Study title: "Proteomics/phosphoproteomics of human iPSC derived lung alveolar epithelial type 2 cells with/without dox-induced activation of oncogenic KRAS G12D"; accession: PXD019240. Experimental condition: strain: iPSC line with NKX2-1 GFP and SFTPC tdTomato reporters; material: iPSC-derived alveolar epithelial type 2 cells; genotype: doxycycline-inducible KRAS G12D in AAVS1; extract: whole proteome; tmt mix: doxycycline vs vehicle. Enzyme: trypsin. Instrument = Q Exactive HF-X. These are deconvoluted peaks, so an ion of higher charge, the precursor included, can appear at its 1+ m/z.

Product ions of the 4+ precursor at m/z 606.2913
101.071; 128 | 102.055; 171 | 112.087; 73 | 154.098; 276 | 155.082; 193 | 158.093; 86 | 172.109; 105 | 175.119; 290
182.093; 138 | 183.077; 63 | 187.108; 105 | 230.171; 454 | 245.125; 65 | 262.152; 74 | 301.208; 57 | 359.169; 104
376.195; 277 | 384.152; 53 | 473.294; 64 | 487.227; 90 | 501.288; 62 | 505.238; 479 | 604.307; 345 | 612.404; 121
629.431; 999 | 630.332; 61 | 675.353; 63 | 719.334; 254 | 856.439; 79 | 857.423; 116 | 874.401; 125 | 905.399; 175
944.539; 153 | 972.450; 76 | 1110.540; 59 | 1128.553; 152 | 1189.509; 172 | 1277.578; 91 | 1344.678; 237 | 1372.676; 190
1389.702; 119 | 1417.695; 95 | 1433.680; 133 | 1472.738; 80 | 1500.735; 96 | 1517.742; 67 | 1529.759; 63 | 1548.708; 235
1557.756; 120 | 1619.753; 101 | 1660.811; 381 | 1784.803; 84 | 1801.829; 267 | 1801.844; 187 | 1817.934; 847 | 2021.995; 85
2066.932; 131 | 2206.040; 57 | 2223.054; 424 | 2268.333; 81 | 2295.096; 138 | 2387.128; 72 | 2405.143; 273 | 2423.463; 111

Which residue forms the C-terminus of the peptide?
Arginine, i.e. R.

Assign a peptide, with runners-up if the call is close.
QASDK[TMT6plex]DDRPFQGEDVENSR
Certainty: 99%

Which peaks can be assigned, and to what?
y1 (175.119) | y2 (262.152) | y3 (376.195) | y4 (505.238) | y5 (604.307) | y6 (719.334) | y8 (905.399) | y11 (1277.578) | y12 (1433.680) | y13 (1548.708) | y17 (2223.054) | b10 (1389.702) | y1-NH3 (158.093) | y2-NH3 (245.125) | y3-NH3 (359.169) | y4-H2O (487.227) | y17-NH3 (2206.040) | b2-H2O (182.093) | b2-NH3 (183.077) | b4-H2O (384.152) | b6-H2O (856.439) | b6-NH3 (857.423) | b7-NH3 (972.450) | b8-NH3 (1128.553) | b10-NH3 (1372.676) | b11-NH3 (1500.735) | b12-NH3 (1557.756) | b14-NH3 (1801.829) | a1 (101.071) | a2 (172.109) | int. DK[TMT6plex] (473.294) | int. SDK[TMT6plex]D (675.353) | E immonium (102.055) | R-NH3 immonium (112.087) | intact tag (230.171)

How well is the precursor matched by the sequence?
The computed m/z is 606.2913; the error is therefore +0.1 ppm.